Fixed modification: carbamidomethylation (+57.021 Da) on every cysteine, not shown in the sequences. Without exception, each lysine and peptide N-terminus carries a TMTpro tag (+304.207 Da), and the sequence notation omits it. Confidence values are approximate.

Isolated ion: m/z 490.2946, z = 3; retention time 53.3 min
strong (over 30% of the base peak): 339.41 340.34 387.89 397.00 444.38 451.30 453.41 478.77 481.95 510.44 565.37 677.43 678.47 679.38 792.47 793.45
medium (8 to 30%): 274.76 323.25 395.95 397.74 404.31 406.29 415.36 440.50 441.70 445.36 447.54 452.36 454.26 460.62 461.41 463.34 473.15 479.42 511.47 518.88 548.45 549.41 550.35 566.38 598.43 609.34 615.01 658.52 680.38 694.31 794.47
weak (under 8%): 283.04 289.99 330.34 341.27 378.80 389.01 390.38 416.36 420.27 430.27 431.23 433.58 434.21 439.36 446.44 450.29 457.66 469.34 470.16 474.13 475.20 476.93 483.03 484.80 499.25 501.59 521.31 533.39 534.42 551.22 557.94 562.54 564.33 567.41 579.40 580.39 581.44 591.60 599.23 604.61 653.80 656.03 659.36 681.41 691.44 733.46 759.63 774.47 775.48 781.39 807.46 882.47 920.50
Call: M(ox)PEINIK
ID confidence: likely
Alternative assignments: QIIDQDK via the M+1 peak [unlikely]
Different peptides fit this precursor.
Fragment matches under the best match:
451.30,y_1
453.41,b_5²⁺
444.38,b_5-H2O²⁺

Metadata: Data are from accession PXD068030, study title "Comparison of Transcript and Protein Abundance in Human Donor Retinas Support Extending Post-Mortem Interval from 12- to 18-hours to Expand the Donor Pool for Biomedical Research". This sample is of Homo sapiens origin. Sample conditions: material: retina (macular punch inferior to fovea); mixed in multiplex: post-mortem interval 12 h and 18 h, 7 donors; fraction: high pH fraction 24% acetonitrile. Protein digestion was performed with trypsin. Fragmentation was carried out by CID, with Orbitrap Eclipse as the instrument. Fragment tolerance: 0.5 m/z.